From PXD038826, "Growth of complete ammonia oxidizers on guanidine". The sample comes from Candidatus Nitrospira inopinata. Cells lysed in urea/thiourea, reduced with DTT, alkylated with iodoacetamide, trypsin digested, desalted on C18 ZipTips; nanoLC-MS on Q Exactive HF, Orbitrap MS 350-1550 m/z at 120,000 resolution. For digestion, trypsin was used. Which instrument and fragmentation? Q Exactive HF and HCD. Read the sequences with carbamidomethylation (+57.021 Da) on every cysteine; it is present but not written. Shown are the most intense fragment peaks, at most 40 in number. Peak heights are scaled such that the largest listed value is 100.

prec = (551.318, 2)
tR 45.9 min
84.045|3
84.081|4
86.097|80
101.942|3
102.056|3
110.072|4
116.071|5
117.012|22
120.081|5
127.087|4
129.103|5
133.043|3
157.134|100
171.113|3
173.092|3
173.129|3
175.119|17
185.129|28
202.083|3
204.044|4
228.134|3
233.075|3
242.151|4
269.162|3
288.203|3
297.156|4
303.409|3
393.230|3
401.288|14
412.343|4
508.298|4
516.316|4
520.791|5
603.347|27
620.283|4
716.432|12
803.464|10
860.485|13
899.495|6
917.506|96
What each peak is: 86.097 -> imm(L/I); 157.134 -> a2; 171.113 -> int LG; 175.119 -> y1; 185.129 -> b2; 202.083 -> int GGS; 228.134 -> int LGG; 242.151 -> b3; 288.203 -> y2; 393.230 -> y7-H2O++; 401.288 -> y3; 516.316 -> y4; 603.347 -> y5; 716.432 -> y6; 803.464 -> y7; 860.485 -> y8; 899.495 -> y9-H2O; 917.506 -> y9
Best match: ALGGSISDLLR - confident, 99%
Elemental formula: C47H84N14O16
Matched intensity: 81%
Neutral mass: 1100.621 Da